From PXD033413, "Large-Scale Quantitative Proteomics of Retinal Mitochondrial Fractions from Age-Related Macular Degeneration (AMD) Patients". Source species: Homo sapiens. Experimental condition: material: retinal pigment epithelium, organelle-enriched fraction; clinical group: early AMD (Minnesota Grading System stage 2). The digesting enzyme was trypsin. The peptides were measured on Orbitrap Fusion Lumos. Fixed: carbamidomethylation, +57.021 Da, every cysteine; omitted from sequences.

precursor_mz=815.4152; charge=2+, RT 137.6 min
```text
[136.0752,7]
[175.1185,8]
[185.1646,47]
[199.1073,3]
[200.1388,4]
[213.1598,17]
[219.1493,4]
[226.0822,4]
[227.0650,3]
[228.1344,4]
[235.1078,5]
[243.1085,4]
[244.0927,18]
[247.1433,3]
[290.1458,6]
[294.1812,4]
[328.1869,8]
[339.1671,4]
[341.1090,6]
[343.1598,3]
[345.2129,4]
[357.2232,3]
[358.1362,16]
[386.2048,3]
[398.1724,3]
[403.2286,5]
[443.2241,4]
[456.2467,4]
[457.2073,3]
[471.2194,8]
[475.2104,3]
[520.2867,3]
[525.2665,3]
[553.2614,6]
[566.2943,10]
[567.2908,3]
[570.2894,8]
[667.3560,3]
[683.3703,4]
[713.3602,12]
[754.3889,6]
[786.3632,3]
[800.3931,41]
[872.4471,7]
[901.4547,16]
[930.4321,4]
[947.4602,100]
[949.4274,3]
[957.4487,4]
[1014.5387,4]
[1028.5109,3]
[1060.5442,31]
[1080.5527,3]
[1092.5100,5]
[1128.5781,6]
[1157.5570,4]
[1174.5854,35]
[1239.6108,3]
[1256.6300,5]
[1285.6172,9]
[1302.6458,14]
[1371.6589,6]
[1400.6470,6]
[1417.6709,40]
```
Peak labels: 175.1185 = y1 +R | 290.1458 = y2 +S[Formyl] | 403.2286 = y3 +L | 566.2943 = y4 +Y | 713.3602 = y5 +F | 800.3931 = y6 +S | 947.4602 = y7 +F | 1060.5442 = y8 +I | 1174.5854 = y9 +N | 1302.6458 = y10 +Q | 1417.6709 = y11 +D | 213.1598 = b2 +LV | 328.1869 = b3 +D | 456.2467 = b4 +Q | 570.2894 = b5 +N | 683.3703 = b6 +I | 386.2048 = y3-NH3 | 930.4321 = y7-NH3 | 1157.5570 = y9-NH3 | 1285.6172 = y10-NH3 | 1400.6470 = y11-NH3 | 553.2614 = b5-NH3 | 185.1646 = a2 | 200.1388 = NI-CO internal | 228.1344 = NI internal | 235.1078 = FS internal | 243.1085 = QN internal | 244.0927 = DQ internal | 343.1598 = VDQ internal | 358.1362 = DQN internal | 398.1724 = SFY internal | 471.2194 = DQNI internal | 136.0752 = Imm-Y
Leading candidate: LVDQNIFSFYLS[Formyl]R (confidence 90%)
Modifications: formylation on S12
Elemental formula: C76H112N18O22
Theoretical neutral mass: 1628.8199 Da
Error: -2.5 ppm
From protein: Cathepsin D (CTSD, P07339)
Position in protein: 223-235
Protein's organism: Homo sapiens
Neutral mass: 1628.816 Da